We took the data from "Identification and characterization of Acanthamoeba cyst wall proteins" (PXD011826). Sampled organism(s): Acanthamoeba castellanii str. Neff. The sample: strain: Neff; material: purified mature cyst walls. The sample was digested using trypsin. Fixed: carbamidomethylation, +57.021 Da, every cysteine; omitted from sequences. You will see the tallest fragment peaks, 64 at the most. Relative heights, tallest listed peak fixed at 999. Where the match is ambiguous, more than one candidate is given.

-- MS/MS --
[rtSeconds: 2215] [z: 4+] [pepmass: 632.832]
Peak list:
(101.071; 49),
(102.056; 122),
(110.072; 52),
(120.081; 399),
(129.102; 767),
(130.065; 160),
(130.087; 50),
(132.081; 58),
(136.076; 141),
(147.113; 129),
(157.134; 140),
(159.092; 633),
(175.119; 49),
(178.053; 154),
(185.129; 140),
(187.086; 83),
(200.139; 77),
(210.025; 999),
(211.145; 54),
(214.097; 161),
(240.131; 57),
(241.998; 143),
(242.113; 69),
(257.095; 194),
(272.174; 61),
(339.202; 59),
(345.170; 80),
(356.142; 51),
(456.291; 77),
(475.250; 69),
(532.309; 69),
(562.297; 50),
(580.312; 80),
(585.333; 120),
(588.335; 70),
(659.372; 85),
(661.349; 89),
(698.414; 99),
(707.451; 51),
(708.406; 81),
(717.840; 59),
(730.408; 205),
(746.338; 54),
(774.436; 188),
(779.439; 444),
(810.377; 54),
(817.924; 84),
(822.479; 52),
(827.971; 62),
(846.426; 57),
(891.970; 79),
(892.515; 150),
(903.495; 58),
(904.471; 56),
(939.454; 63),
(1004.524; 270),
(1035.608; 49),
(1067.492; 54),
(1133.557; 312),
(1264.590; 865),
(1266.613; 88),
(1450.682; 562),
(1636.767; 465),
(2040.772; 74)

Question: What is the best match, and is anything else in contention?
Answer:
1. AKPGSPLGAIWWMETELEEQKK	0.90

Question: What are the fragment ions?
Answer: 101.071 immonium Q; 102.056 immonium E; 129.102 y1-H2O; 130.087 y1-NH3; 147.113 y1; 157.134 internal-AI-CO; 159.092 immonium W; 185.129 internal-AI; 200.139 b2; 211.145 internal-PL; 242.113 internal-PGS; 339.202 internal-PLGA; 532.309 y4; 661.349 y5; 708.406 b8; 774.436 y6; 779.439 b9; 810.377 y12-NH3²⁺; 892.515 b10; 939.454 y15²⁺; 1004.524 y8; 1133.557 y9; 1264.590 y10; 1450.682 y11; 1636.767 y12

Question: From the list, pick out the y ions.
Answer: y1, y4, y5, y6, y8, y9, y10, y11, y12 and y15.

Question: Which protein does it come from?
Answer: TolAlike protein (ACA1_199540, L8H5F3), residues 307 to 328 (not unique: other genes encoding it, 1).

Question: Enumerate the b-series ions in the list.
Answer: b2, b8, b9 and b10.